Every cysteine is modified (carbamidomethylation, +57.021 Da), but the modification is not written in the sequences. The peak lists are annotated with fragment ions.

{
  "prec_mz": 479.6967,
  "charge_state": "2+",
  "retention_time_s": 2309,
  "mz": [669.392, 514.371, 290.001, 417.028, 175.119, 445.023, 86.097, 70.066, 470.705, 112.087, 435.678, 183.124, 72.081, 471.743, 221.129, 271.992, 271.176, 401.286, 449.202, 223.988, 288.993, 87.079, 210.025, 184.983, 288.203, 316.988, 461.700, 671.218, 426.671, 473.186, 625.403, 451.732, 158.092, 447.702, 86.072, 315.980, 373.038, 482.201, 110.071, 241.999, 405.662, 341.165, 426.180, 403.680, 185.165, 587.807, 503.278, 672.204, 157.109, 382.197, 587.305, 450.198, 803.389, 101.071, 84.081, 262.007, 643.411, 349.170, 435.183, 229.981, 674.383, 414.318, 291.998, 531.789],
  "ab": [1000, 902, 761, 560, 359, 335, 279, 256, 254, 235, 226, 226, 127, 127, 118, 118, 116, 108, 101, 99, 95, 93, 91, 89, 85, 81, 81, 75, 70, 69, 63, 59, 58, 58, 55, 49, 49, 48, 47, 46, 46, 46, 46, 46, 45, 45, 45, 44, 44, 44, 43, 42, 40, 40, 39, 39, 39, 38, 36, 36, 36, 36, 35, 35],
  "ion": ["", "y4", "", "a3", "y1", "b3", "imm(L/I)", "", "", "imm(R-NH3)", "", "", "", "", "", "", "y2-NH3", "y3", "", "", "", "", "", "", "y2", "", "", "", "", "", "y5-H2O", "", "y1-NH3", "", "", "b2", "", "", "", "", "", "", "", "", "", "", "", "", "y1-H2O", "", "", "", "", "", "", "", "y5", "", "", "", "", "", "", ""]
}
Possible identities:
* DM(ox)EIILR and an iron(III) ion in place of three protons (+52.911 Da), position not fixed by the fragments | probable, 90%
Protein: C-phycocyanin beta subunit (cpcB, Q54714)
Species: Synechocystis sp.

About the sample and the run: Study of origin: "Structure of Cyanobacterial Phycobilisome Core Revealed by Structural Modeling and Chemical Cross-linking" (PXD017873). Source species: Synechocystis sp. PCC 6803 substr. GT-S. Experimental condition: treatment: BS3 chemical cross-linking. Proteolysis: trypsin. The measurements were made on Q Exactive HF.